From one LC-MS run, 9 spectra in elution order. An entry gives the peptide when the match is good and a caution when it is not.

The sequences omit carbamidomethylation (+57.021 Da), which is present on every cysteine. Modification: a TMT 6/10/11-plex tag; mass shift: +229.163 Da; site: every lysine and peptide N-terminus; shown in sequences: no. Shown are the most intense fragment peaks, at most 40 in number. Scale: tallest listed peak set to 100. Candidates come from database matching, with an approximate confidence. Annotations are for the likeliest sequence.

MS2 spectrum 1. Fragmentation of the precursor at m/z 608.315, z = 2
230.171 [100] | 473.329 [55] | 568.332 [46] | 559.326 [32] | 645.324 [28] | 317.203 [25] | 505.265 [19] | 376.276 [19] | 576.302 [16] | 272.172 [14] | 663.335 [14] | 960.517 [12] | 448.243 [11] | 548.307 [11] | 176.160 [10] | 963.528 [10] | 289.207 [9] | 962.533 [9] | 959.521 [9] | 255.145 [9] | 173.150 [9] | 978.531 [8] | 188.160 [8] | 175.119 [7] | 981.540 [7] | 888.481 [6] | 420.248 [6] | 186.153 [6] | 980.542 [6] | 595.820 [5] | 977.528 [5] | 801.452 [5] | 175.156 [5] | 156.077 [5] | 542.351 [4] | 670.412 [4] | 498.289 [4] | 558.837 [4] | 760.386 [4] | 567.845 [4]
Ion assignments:
- y1 +K, 376.28
- y2 +P, 473.33
- b1 +S, 317.20
- b2 +M, 448.24
- b3 +G, 505.27
- b4 +A, 576.30
- y3-H3PO4, 542.35
- y5-H3PO4, 670.41
- y6-H3PO4, 801.45
- b5-H3PO4, 645.32
- a1, 289.21
- a2, 420.25
- a4, 548.31
- prec-H3PO4++, 559.33
- cleaved tag, 230.17
Interpretation: SMGAS(ph)PK
Assignment confidence: near certain, 99%
Theoretical neutral mass: 1214.6136 Da; From protein: E3 ubiquitin-protein ligase HECW2 (Hecw2, Q6I6G8); Measured neutral mass: 1214.615 Da

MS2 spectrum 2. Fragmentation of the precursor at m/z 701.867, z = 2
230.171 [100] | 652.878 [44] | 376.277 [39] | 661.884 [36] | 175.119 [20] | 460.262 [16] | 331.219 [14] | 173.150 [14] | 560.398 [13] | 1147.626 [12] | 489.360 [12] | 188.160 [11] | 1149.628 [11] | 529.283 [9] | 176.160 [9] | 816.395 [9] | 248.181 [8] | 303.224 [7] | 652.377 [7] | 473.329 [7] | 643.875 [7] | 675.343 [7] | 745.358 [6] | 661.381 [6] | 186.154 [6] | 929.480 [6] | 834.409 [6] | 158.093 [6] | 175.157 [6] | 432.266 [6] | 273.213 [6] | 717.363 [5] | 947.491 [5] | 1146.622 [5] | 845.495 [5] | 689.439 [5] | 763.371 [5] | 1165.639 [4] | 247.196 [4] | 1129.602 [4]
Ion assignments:
- y1 +K, 376.28
- y2 +L, 489.36
- y3 +A, 560.40
- y4 +E, 689.44
- b1 +T, 331.22
- b2 +E, 460.26
- y6-H3PO4, 845.50
- b3-H3PO4, 529.28
- b5-H3PO4, 745.36
- b6-H3PO4, 816.40
- b7-H3PO4, 929.48
- a1, 303.22
- a2, 432.27
- prec-H3PO4++, 652.88
- cleaved tag, 230.17
Interpretation: TES(ph)SEALK
Assignment confidence: likely, 70%
Also possible: TESS(ph)EALK (long shot, 25%)
From protein: Microtubule-associated protein 1A (Map1a, Q9QYR6); Measured neutral mass: 1401.719 Da

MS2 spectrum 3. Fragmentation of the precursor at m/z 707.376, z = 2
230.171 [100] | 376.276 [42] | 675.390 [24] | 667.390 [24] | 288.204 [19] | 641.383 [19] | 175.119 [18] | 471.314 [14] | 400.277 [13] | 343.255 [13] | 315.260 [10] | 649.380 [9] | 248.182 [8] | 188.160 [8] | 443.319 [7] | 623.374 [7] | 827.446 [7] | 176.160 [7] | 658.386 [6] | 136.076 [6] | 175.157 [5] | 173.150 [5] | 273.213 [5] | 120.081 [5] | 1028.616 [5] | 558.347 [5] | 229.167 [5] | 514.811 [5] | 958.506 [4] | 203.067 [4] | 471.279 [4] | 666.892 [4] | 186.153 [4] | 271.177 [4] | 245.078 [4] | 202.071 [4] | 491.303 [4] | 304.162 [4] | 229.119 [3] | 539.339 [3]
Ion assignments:
- y1 +K, 376.28
- y2 +D, 491.30
- y4 +PS, 675.39
- b1 +L, 343.26
- b2 +G, 400.28
- b3 +A, 471.31
- b4 +S, 558.35
- b5-H3PO4, 641.38
- a1, 315.26
- a3, 443.32
- prec-H3PO4++, 658.39
- cleaved tag, 230.17
Interpretation: LGAST(ph)PSDK
Assignment confidence: near certain, 98%
Theoretical neutral mass: 1412.7318 Da; From protein: BMP-2-inducible protein kinase (Bmp2k, Q91Z96); Measured neutral mass: 1412.737 Da

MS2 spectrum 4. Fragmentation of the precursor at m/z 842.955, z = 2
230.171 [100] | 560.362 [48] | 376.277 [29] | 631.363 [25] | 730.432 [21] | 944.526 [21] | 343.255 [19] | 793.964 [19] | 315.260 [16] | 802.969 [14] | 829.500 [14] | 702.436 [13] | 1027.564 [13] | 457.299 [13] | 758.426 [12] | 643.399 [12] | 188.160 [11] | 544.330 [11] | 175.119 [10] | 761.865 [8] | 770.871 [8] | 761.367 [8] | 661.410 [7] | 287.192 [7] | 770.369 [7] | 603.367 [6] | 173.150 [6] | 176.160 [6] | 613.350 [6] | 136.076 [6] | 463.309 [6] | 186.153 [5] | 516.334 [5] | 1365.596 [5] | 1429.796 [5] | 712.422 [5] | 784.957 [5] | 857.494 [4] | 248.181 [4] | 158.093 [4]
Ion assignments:
- y1 +K, 376.28
- y2 +S, 463.31
- y3 +P, 560.36
- b1 +L, 343.26
- b2 +N, 457.30
- b3 +S, 544.33
- b4 +S, 631.36
- b5 +V, 730.43
- b6 +V, 829.50
- b7 +D, 944.53
- y4-H3PO4, 643.40
- y5-H3PO4, 758.43
- y6-H3PO4, 857.49
- b4-H2O, 613.35
- b5-H2O, 712.42
- b8-H3PO4, 1027.56
- a1, 315.26
- a3, 516.33
- a4, 603.37
- a5, 702.44
- prec-H3PO4++, 793.96
- cleaved tag, 230.17
Interpretation: LNSSVVDT(ph)PSK
Assignment confidence: near certain, 99%
Theoretical neutral mass: 1683.8850 Da; From protein: ubiquitinyl hydrolase 1 (Usp31, E9Q6Y8); Measured neutral mass: 1683.895 Da

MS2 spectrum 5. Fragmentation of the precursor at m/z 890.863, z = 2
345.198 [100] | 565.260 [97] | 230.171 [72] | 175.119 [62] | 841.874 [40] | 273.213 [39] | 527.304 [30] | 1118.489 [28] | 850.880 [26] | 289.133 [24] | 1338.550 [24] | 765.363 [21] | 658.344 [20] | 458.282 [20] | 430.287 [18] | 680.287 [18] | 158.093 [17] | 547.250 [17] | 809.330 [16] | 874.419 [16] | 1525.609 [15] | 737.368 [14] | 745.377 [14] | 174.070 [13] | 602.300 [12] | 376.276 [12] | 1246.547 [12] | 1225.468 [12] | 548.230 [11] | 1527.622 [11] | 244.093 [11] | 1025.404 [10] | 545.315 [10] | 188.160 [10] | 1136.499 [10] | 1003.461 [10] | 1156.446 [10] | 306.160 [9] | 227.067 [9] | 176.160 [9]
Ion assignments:
- y1 +R, 175.12
- y2 +M, 306.16
- y4 +QM, 565.26
- y5 +D, 680.29
- y6 +E, 809.33
- y8 +SE, 1025.40
- y9 +M, 1156.45
- b1 +D, 345.20
- b2 +L, 458.28
- y1-NH3, 158.09
- y2-NH3, 289.13
- y4-H2O, 547.25
- y4-NH3, 548.23
- y10-H3PO4, 1225.47
- y11-H3PO4, 1338.55
- b3-H3PO4, 527.30
- b4-H3PO4, 658.34
- b5-H3PO4, 745.38
- b6-H3PO4, 874.42
- b7-H3PO4, 1003.46
- b8-H3PO4, 1118.49
- b9-H3PO4, 1246.55
- a2, 430.29
- prec-H3PO4++, 841.87
- int. DQ, 244.09
- cleaved tag, 230.17
Interpretation: DLS(ph)MSEEDQMMR
Assignment confidence: near certain, 98%
Theoretical neutral mass: 1779.7082 Da; From protein: E3 ubiquitin-protein ligase HUWE1 (Huwe1, Q7TMY8); Measured neutral mass: 1779.711 Da

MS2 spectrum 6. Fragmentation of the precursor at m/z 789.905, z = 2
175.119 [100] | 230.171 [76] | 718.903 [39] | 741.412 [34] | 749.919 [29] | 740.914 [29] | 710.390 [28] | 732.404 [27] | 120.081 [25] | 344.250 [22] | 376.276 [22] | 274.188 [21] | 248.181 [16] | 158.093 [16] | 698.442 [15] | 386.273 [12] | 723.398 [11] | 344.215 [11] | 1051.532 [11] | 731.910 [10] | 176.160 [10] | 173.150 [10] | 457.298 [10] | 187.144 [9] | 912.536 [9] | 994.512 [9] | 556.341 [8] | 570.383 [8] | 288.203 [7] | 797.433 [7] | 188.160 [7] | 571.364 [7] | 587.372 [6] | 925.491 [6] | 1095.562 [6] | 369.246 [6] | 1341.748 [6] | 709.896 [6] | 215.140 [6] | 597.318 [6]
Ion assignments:
- y1 +R, 175.12
- y2 +L, 288.20
- y7, 797.43
- y8 +Q, 925.49
- b1 +R, 386.27
- y1-NH3, 158.09
- y9-H3PO4, 994.51
- y10-H3PO4, 1095.56
- b3-H3PO4, 556.34
- b9-H3PO4++, 597.32
- prec-H3PO4++, 740.91
- imm. F, 120.08
- cleaved tag, 230.17
- prec-H3PO4++ isotope, 741.41
Interpretation: RTS(ph)QGFGFTLR
Assignment confidence: very likely, 95%
Theoretical neutral mass: 1577.7918 Da; From protein: Rho GTPase-activating protein 21 (Arhgap21, Q6DFV3); Measured neutral mass: 1577.795 Da

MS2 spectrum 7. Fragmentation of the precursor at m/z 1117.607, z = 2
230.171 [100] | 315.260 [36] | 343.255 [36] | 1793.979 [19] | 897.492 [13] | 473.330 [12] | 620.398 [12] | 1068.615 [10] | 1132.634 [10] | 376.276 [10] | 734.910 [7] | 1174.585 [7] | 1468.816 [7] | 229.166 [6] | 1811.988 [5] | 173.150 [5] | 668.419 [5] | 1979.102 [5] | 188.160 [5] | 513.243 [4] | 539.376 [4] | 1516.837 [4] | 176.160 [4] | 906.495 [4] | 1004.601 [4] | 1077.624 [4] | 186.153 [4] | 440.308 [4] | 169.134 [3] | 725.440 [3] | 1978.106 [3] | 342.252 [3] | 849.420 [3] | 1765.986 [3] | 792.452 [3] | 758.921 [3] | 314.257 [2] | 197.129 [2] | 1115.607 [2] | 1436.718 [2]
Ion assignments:
- y1 +K, 376.28
- y2 +P, 473.33
- y3 +F, 620.40
- y5 +GD, 792.45
- y8 +PSR, 1132.63
- b1 +I, 343.26
- b2 +P, 440.31
- b3 +V, 539.38
- b4 +E, 668.42
- b5 +G, 725.44
- y8-NH3, 1115.61
- y12-H3PO4, 1468.82
- y12-H3PO4++, 734.91
- y15-H3PO4, 1793.98
- y15-H3PO4++, 897.49
- b8-H3PO4, 1004.60
- b13-H3PO4, 1516.84
- b13-H3PO4++, 758.92
- a1, 315.26
- prec-H3PO4++, 1068.62
- int. PV-CO, 169.13
- int. PV, 197.13
- int. PSRGD, 513.24
- cleaved tag, 230.17
Interpretation: IPVEGPLS(ph)PSRGDFPK
Assignment confidence: near certain, 99%
Theoretical neutral mass: 2233.1914 Da; From protein: B-cell CLL/lymphoma 9 protein (Bcl9, Q9D219); Measured neutral mass: 2233.199 Da

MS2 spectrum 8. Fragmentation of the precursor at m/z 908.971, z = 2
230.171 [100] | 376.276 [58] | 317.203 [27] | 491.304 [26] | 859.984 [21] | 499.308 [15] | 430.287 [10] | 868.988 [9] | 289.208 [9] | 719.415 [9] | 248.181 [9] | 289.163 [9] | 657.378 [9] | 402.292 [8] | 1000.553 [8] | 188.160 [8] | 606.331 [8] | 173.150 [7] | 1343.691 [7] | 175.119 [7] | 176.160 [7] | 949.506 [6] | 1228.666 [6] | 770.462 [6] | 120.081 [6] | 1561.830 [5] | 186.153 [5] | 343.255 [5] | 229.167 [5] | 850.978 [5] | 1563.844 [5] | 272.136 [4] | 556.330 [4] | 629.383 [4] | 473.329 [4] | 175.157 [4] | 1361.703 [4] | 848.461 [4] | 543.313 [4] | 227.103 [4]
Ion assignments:
- y1 +K, 376.28
- y2 +D, 491.30
- y3 +D, 606.33
- y4 +L, 719.42
- y5 +E, 848.46
- y6 +T, 949.51
- b1 +S, 317.20
- b2 +L, 430.29
- b3-H3PO4, 499.31
- b4-H3PO4, 556.33
- b5-H3PO4, 657.38
- b6-H3PO4, 770.46
- b8-H3PO4, 1000.55
- b10-H3PO4, 1228.67
- b11-H3PO4, 1343.69
- a1, 289.21
- a2, 402.29
- prec-H3PO4++, 859.98
- cleaved tag, 230.17
Interpretation: SLS(ph)GTLTELDDK
Assignment confidence: very likely, 95%
Theoretical neutral mass: 1815.9273 Da; From protein: Dystonin (Dst, Q91ZU6); Measured neutral mass: 1815.927 Da

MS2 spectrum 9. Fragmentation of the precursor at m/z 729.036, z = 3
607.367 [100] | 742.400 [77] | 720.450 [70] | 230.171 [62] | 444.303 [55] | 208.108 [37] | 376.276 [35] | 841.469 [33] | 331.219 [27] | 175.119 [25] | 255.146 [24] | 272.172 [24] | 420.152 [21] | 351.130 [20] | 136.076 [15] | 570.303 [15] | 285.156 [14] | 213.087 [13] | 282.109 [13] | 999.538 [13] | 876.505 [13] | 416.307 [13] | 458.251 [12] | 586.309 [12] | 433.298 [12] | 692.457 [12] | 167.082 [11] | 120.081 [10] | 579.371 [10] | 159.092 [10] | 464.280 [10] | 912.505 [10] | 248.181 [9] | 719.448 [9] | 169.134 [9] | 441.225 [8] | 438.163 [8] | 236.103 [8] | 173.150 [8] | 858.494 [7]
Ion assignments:
- y1 +R, 175.12
- y2 +P, 272.17
- y3 +W, 458.25
- y4 +Q, 586.31
- y6 +GV, 742.40
- y7 +V, 841.47
- y8 +A, 912.51
- y9 +S, 999.54
- b1 +T, 331.22
- b2 +I, 444.30
- b3 +Y, 607.37
- b4 +L, 720.45
- y2-NH3, 255.15
- y3-NH3, 441.23
- b6-H3PO4, 876.51
- a2, 416.31
- a3, 579.37
- a4, 692.46
- int. PD, 213.09
- int. GVQ, 285.16
- imm. Y, 136.08
- imm. W, 159.09
- cleaved tag, 230.17
Interpretation: TIYLSS(ph)PDSAVGVQWPR
Assignment confidence: likely, 80%
Also possible: TIYLS(ph)SPDSAVGVQWPR (long shot, 15%)
From protein: Inactive tyrosine-protein kinase PRAG1 (Prag1, Q571I4); Measured neutral mass: 2184.086 Da

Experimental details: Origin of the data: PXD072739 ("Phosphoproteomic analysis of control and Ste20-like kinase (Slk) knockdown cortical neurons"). This sample is of Mus musculus origin. Experimental condition: material: cultured cortical neurons; time: 14-15 days in vitro; medium: Basal Medium Eagle with B-27, FBS, glucose, L-glutamine; extract: phosphopeptide enrichment; mixed conditions: control vector (channels 126-128C) and Slk knockdown shRNA (channels 129N-131). Protease used: trypsin. Fragmentation was carried out by HCD, with Q Exactive as the instrument.